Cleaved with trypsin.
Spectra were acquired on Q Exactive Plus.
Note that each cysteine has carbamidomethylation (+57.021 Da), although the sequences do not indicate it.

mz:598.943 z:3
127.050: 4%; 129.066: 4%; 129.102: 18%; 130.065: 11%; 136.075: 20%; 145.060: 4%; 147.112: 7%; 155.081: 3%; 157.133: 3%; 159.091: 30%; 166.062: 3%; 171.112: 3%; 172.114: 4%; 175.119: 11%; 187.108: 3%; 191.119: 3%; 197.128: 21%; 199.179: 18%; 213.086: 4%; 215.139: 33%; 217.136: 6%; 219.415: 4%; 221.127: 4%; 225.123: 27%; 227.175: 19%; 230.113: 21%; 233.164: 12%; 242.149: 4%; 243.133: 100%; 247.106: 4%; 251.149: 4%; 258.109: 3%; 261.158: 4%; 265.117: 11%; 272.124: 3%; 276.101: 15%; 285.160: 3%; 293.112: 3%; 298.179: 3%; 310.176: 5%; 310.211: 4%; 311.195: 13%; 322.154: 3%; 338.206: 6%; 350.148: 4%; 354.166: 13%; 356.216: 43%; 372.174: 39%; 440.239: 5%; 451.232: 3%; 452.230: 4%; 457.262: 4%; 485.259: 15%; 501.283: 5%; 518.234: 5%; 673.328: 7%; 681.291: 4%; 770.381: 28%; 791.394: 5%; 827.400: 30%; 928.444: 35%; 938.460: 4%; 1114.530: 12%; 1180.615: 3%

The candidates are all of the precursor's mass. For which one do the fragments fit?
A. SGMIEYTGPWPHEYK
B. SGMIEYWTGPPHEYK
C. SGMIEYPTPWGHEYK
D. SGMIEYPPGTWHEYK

Which one? B, SGMIEYWTGPPHEYK.

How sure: 0.99
Assigned peaks:
147.112  y1
310.176  y2
673.328  y5
770.381  y6
827.400  y7
928.444  y8
1114.530  y9
145.060  b2
276.101  b3
681.291  b6
129.102  y1-H2O
127.050  b2-H2O
136.075  Imm-Y
159.091  Imm-W